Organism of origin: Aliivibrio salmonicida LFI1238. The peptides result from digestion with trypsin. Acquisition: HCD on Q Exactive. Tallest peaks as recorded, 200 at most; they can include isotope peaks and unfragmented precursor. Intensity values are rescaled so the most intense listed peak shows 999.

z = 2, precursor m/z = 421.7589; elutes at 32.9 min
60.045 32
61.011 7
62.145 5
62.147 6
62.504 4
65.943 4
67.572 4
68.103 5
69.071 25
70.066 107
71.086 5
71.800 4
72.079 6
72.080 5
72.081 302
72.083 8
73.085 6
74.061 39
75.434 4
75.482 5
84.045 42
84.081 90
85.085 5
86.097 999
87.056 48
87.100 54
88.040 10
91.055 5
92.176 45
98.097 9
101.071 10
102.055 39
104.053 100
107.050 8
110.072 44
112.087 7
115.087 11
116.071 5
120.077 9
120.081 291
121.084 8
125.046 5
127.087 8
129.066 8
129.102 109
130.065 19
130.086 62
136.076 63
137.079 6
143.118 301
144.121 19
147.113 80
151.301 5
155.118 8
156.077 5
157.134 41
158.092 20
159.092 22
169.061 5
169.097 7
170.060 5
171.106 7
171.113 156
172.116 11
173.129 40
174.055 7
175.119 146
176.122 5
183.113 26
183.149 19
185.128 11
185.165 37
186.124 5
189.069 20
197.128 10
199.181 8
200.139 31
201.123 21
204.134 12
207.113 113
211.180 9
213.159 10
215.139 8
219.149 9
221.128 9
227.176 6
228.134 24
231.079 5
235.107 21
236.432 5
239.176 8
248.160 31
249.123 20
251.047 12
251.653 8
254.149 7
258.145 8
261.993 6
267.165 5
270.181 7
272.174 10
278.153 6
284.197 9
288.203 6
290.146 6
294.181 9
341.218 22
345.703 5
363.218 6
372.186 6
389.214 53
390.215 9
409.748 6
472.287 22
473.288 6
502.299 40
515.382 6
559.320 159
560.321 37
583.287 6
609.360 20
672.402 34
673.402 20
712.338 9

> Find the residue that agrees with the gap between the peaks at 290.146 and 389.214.
The gap is 99.068, which matches valine (V), residue mass 99.068.

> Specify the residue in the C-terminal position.
That is arginine (R).

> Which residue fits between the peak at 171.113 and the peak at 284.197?
The difference is 113.084, which corresponds to leucine or isoleucine (L/I), residue mass 113.084.

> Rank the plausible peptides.
GLLGIVDR, very high

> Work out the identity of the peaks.
72.08: imm(V) | 73.09: imm(V) 13C | 86.10: imm(L/I) | 87.10: imm(L/I) 13C | 88.04: imm(D) | 112.09: imm(R-NH3) | 143.12: a2 | 144.12: a2 13C | 158.09: y1-NH3 | 171.11: b2 | 172.12: b2 13C | 175.12: y1 | 176.12: y1 13C | 185.17: internal IV-CO | 199.18: internal LL-CO | 213.16: internal IV | 227.18: internal LL | 251.65: y4++ | 270.18: internal GIV | 284.20: b3 | 290.15: y2 | 341.22: b4 | 372.19: y3-NH3 | 389.21: y3 | 390.22: y3 13C | 502.30: y4 | 559.32: y5 | 560.32: y5 13C | 672.40: y6 | 673.40: y6 13C

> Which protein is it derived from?
ABC-type glycine betaine transport system,substrate binding domain (VSAL_II0181, B6EQG3), residues 195 to 202.